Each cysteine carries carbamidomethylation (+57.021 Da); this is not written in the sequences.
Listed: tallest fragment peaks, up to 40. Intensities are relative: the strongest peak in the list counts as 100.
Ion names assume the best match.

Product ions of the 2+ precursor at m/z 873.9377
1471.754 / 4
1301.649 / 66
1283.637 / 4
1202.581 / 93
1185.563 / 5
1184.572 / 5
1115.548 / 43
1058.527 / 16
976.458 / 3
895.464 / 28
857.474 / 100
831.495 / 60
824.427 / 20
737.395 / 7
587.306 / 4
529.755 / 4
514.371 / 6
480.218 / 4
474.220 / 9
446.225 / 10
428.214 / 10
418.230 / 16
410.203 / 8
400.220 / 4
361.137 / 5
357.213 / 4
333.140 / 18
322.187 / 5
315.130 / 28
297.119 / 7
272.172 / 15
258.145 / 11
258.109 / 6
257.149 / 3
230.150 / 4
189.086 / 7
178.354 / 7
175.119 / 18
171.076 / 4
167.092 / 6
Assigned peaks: {"y1": 175.119, "y2": 322.187, "y6": 737.395, "y7": 824.427, "y8": 895.464, "y9": 1058.527, "y10": 1115.548, "y11": 1202.581, "y12": 1301.649, "y14": 1471.754, "b2": 189.086, "b4": 333.140, "b5": 446.225, "y11-H2O": 1184.572, "y11-NH3": 1185.563, "y12-H2O": 1283.637, "b2-H2O": 171.076, "b3-H2O": 258.109, "b4-H2O": 315.130, "b5-H2O": 428.214, "a5": 418.230, "internal SGI": 258.145, "internal SGIV": 357.213}
Possible sequences:
- STSGIVSGYASSNTLFR (confidence 0.99)
Precursor mass error: +1.4 ppm
Matched intensity: 63%
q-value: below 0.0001
Order not shown by the fragments: S1-T2, S12-L15

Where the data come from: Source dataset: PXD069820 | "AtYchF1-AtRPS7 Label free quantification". The origin of the sample is Arabidopsis thaliana. The sample: material: whole seedlings; time: 11 days old. The digesting enzyme was trypsin. These are HCD spectra acquired on Orbitrap Fusion Lumos.